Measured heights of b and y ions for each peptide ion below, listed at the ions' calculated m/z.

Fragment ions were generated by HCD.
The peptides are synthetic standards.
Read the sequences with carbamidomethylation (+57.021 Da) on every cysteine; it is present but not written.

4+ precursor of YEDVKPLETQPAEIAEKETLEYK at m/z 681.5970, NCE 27
147.1128 / 2 <y1>
293.1132 / 25 <b2>
310.1761 / 10 <y2>
408.1401 / 6 <b3>
423.2238 / 1 <b7^2+>
487.7451 / 2 <b8^2+>
507.2086 / 4 <b4>
507.5996 / 14 <y13^3+>
538.2689 / 4 <b9^2+>
555.7875 / 2 <y9^2+>
602.2982 / 6 <b10^2+>
612.3295 / 5 <y10^2+>
635.3035 / 1 <b5>
653.3505 / 3 <y5>
676.8508 / 4 <y11^2+>
697.0281 / 3 <y18^3+>
712.3694 / 4 <y12^2+>
739.7265 / 6 <y19^3+>
760.8958 / 100 <y13^2+>
762.3898 / 9 <b20^3+>
772.7493 / 5 <y20^3+>
782.3931 / 3 <y6>
805.4039 / 10 <b21^3+>
811.0916 / 39 <y21^3+>
824.9250 / 4 <y14^2+>
845.4404 / 2 <b7>
854.1058 / 16 <y22^3+>
875.4489 / 7 <y15^2+>
910.4880 / 1 <y7>
939.9702 / 2 <y16^2+>
974.4829 / 7 <b8>
1039.5306 / 2 <y8>
1045.0386 / 15 <y18^2+>
1075.5306 / 5 <b9>
1110.5677 / 4 <y9>
1203.5892 / 3 <b10>
1223.6519 / 1 <y10>

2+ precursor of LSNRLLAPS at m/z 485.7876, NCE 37
201.1234 / 2 <b2>
203.1026 / 100 <y2>
274.1397 / 7 <y3>
471.2674 / 20 <b4>
584.3515 / 17 <b5>
697.4355 / 28 <b6>
768.4727 / 48 <b7>
770.4519 / 5 <y7>
857.4839 / 10 <y8>

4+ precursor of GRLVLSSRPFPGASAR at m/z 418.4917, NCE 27
167.0977 / 2 <y3^2+>
175.1190 / 6 <y1>
202.6162 / 1 <y4^2+>
214.1299 / 2 <b2>
246.1561 / 5 <y2>
270.1868 / 1 <b5^2+>
279.6534 / 12 <y6^2+>
290.5154 / 1 <b8^3+>
327.2139 / 5 <b3>
333.1881 / 24 <y3>
404.2252 / 18 <y4>
426.2823 / 21 <b4>
435.2694 / 11 <b8^2+>
461.2467 / 41 <y5>
483.7958 / 2 <b9^2+>
523.2805 / 7 <y10^2+>
539.3664 / 4 <b5>
557.3300 / 100 <b10^2+>
558.2994 / 7 <y6>
566.7965 / 39 <y11^2+>
623.3386 / 9 <y12^2+>
634.3671 / 44 <b12^2+>
669.8857 / 5 <b13^2+>
802.4206 / 2 <y8>

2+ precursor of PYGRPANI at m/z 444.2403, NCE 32
132.1019 / 4 <y1>
246.1448 / 2 <y2>
261.1234 / 5 <b2>
321.6715 / 2 <b6^2+>
378.6930 / 4 <b7^2+>
414.2347 / 7 <y4>
474.2459 / 4 <b4>
570.3358 / 1 <y5>
627.3573 / 64 <y6>
642.3358 / 4 <b6>
756.3787 / 10 <b7>
790.4206 / 100 <y7>

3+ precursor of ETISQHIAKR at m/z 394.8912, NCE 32
175.1190 / 22 <y1>
231.0975 / 3 <b2>
303.2139 / 6 <y2>
312.7007 / 58 <y5^2+>
374.2510 / 44 <y3>
376.7299 / 5 <y6^2+>
420.2459 / 100 <y7^2+>
476.7880 / 21 <y8^2+>
487.3351 / 46 <y4>
527.3118 / 4 <y9^2+>
624.3940 / 45 <y5>
752.4526 / 4 <y6>
839.4846 / 8 <y7>

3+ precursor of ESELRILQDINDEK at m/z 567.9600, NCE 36
147.1128 / 42 <y1>
217.0819 / 13 <b2>
276.1554 / 84 <y2>
346.1245 / 5 <b3>
391.1823 / 47 <y3>
505.2253 / 100 <y4>
615.3097 / 16 <b5>
618.3093 / 66 <y5>
622.3357 / 24 <y10^2+>
678.8777 / 24 <y11^2+>
728.3937 / 11 <b6>
733.3363 / 97 <y6>
743.3990 / 32 <y12^2+>
786.9150 / 16 <y13^2+>
841.4778 / 11 <b7>
861.3948 / 37 <y7>
969.5364 / 11 <b8>
974.4789 / 13 <y8>
1084.5634 / 8 <b9>

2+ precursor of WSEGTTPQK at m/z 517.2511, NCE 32
147.1128 / 12 <y1>
274.1186 / 13 <b2>
275.1714 / 5 <y2>
372.2242 / 100 <y3>
473.2718 / 16 <y4>
574.3195 / 6 <y5>
631.3409 / 40 <y6>
760.3835 / 40 <y7>
847.4156 / 57 <y8>

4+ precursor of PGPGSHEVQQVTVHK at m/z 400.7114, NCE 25
147.1128 / 5 <y1>
155.0815 / 13 <b2>
242.6475 / 9 <y4^2+>
267.1270 / 5 <b6^2+>
284.1717 / 31 <y2>
292.1818 / 4 <y5^2+>
331.6483 / 15 <b7^2+>
381.1825 / 27 <b8^2+>
383.2401 / 17 <y3>
445.2118 / 75 <b9^2+>
482.5880 / 10 <y13^3+>
484.2878 / 100 <y4>
501.5952 / 12 <y14^3+>
509.2411 / 47 <b10^2+>
533.2466 / 4 <b6>
558.7753 / 2 <b11^2+>
583.3562 / 22 <y5>
662.2892 / 5 <b7>
674.8521 / 3 <y12^2+>
711.4148 / 5 <y6>
761.3577 / 10 <b8>
889.4163 / 10 <b9>

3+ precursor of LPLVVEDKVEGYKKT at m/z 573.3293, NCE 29
120.0655 / 11 <y1>
211.1441 / 85 <b2>
248.1605 / 24 <y2>
324.2282 / 22 <b3>
376.2554 / 9 <y3>
412.7292 / 9 <y7^2+>
423.2966 / 11 <b4>
476.7767 / 9 <y8^2+>
497.3026 / 2 <b9^2+>
522.3650 / 4 <b5>
534.2902 / 15 <y9^2+>
596.3402 / 17 <y5>
598.8115 / 17 <y10^2+>
648.3457 / 83 <y11^2+>
697.8799 / 100 <y12^2+>
725.3828 / 20 <y6>
735.9138 / 2 <b13^2+>
754.4219 / 80 <y13^2+>
766.4345 / 4 <b7>
799.9612 / 2 <b14^2+>
802.9484 / 54 <y14^2+>
824.4512 / 9 <y7>
894.5295 / 4 <b8>
952.5462 / 4 <y8>
1067.5731 / 4 <y9>
1196.6157 / 7 <y10>
1295.6842 / 4 <y11>

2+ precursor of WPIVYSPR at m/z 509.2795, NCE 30
175.1190 / 2 <y1>
272.1717 / 4 <y2>
284.1393 / 11 <b2>
359.2037 / 11 <y3>
397.2234 / 10 <b3>
416.2398 / 47 <y7^2+>
496.2918 / 2 <b4>
522.2671 / 46 <y4>
621.3355 / 92 <y5>
734.4196 / 60 <y6>
831.4723 / 100 <y7>